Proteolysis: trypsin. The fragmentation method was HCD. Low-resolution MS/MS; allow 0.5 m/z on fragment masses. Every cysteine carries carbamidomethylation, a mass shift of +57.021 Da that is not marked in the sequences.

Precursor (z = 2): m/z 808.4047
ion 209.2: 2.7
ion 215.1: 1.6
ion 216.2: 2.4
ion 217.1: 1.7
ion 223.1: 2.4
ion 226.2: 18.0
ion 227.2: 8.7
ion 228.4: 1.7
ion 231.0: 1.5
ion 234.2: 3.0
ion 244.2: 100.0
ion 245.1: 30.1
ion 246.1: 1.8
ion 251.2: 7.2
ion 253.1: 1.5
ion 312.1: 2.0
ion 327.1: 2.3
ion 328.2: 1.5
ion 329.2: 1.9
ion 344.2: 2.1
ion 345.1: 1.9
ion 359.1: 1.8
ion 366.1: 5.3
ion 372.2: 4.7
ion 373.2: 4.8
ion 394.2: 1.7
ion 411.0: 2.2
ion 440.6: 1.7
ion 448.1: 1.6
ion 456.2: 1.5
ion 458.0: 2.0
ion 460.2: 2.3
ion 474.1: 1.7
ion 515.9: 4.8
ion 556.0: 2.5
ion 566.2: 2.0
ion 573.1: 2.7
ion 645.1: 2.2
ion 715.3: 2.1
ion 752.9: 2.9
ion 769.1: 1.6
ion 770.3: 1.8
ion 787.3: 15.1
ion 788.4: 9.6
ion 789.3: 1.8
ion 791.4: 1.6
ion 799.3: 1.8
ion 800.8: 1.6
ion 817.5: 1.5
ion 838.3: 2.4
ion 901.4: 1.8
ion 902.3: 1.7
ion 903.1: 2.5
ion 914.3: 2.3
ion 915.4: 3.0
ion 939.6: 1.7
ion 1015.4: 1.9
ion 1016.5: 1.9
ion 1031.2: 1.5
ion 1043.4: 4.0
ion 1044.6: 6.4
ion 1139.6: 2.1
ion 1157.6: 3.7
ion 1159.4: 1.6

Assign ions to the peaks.
y2 244.2, y4 460.2, y9++ 515.9, y13++ 752.9, b3 372.2, b8 914.3, b9 1043.4, y2-H2O 226.2, b10-NH3 1139.6, a3 344.2

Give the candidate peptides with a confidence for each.
(-17.03)-QFIVDGRDEITDPK
How sure: 0.99